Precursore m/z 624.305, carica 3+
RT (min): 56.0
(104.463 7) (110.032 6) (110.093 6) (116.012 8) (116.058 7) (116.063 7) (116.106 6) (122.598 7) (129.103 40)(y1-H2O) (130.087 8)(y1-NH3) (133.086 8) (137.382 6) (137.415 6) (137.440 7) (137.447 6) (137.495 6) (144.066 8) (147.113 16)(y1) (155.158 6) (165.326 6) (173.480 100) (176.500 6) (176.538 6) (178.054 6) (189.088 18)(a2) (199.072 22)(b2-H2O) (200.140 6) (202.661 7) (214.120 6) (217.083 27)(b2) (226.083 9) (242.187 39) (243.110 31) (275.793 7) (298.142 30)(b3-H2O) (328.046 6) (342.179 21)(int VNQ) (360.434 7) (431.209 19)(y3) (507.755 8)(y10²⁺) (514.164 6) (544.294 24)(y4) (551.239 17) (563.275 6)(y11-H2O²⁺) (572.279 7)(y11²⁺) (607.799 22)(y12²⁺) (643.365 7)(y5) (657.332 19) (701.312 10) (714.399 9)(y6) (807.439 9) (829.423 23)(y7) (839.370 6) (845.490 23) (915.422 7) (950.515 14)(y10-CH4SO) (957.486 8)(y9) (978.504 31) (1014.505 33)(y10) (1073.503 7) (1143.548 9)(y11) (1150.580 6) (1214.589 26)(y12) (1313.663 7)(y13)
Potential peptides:
1) DTVNQVAEGGADAVLM[+15.9949]HK [95%]
Modified residues: oxidation on M16
Elemental formula: C77H127N23O29S
Calculated mass: 1869.8891 Da
Cleavages seen: 12 of 17
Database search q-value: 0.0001
From protein: 2-amino-3,7-dideoxy-D-threo-hept-6-ulosonate synthase (DVU_0460, Q72EV8)
Neutral mass: 1869.893 Da
Order taken from the database: D1-T2, V3-Q5, G10-A11, M16-H17

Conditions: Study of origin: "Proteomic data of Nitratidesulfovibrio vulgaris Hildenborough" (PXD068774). Material from Nitratidesulfovibrio vulgaris str. Hildenborough was analysed. Conditions of this sample: strain: Hildenborough DSM 644; material: whole cell pellet; treatment: no sulfamethoxazole; dose: 0 µM; medium: hydrogen, acetate, sulfate; time: day 31, late stationary phase; extract: tryptic digest of crude extract. Protease: trypsin. MS/MS on Orbitrap Fusion, fragmentation by HCD.